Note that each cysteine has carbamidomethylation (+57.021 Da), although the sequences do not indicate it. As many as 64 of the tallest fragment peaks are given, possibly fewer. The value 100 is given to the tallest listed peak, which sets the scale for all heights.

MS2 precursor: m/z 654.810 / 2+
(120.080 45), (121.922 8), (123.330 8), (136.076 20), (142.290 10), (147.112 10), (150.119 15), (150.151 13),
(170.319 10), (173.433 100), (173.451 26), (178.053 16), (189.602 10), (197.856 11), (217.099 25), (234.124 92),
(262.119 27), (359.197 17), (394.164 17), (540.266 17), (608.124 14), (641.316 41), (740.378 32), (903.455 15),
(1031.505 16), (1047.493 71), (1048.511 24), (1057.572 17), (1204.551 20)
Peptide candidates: {"NFGSYVTYETK": "99%"}
Mods: none; Calculated monoisotopic mass: 1307.6034 Da; Backbone bonds with an ion: 6 of 10; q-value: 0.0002; Species: Mus musculus; Neutral mass: 1307.605 Da
Peak assignments:
y1 +K: 147.11
y4 +YET: 540.27
y5 +T: 641.32
y6 +V: 740.38
y7 +Y: 903.46
y9 +GS: 1047.49
b2 +NF: 262.12
y3-H2O: 359.20
a2: 234.12
int(TYE): 394.16
immonium F: 120.08
immonium Y: 136.08

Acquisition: The sample derives from Mus musculus. Testis lysate IP with SLX/SLXL1 antibody on protein A Dynabeads, on-bead trypsin digestion, C18 desalting, nano LC (C18 50 cm, 180 min gradient), Orbitrap Fusion, data-dependent CID. Experimental condition: material: testis lysate; treatment: SLX/SLXL1 antibody immunoprecipitation. Proteins were proteolysed with trypsin. MS2 fragmentation method: HCD.